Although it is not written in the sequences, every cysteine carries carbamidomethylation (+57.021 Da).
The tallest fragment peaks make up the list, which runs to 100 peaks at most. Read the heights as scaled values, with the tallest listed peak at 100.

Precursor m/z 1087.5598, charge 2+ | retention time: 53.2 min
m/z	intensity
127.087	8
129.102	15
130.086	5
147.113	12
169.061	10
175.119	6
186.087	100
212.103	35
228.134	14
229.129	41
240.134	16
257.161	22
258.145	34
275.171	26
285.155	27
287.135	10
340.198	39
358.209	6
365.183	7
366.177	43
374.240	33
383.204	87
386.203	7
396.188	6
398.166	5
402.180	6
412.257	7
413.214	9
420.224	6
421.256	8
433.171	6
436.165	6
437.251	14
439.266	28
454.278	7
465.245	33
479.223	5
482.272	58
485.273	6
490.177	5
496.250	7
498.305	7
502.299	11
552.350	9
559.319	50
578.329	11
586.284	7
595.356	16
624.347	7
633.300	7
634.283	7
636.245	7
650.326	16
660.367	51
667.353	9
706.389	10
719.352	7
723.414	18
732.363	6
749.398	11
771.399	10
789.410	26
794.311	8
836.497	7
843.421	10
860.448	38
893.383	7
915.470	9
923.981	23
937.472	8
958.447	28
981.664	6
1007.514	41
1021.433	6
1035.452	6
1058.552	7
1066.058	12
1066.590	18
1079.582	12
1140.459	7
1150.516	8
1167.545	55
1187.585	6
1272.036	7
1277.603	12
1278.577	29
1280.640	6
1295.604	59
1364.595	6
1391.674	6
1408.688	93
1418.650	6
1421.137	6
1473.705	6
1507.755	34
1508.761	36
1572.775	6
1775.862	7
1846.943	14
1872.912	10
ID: ANVPNK[Carbamyl]VIQCFAETGQVQK, 99%
Modified residues: carbamylation on K6 | Chemical formula: C93H152N28O30S | Share of listed intensity explained: 67% | Protein match: Clathrin heavy chain 1 (CLTC, Q00610) | Measured neutral mass: 2173.105 Da | Order taken from the database: A1-N2, P4-N5
Ion assignments:
147.113	y1
275.171	y2
374.240	y3
502.299	y4
559.319	y5
660.367	y6
789.410	y7
860.448	y8
1007.514	y9
1167.545	y10
1295.604	y11
1408.688	y12
1507.755	y13
186.087	b2
285.155	b3
496.250	b5
667.353	b6
129.102	y1-18
130.086	y1-17
258.145	y2-17
485.273	y4-17
771.399	y7-18
843.421	y8-17
1150.516	y10-17
1277.603	y11-18
1278.577	y11-17
1775.862	y15-17
1872.912	y16-17
169.061	b2-17
365.183	b4-17
479.223	b5-17
650.326	b6-17
749.398	b7-17
257.161	a3
212.103	internal PN
228.134	internal QV
287.135	internal TGQ
383.204	internal PNK[Carbamyl]
386.203	internal TGQV
402.180	internal IQC
413.214	internal GQVQ
436.165	internal QCF
482.272	internal VPNK[Carbamyl]
498.305	internal NK[Carbamyl]VI
595.356	internal PNK[Carbamyl]VI
723.414	internal PNK[Carbamyl]VIQ
1508.761	y13 iso1

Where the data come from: The origin of the sample is Homo sapiens. Conditions of this sample: clinical group: histologically normal; time: adult; material: natural killer cells; extract: basic reversed-phase peptide fractionation; method: basic reversed-phase fractionation, LTQ Orbitrap Elite; fraction: 16. The digesting enzyme was trypsin. Peptide fragmentation: HCD.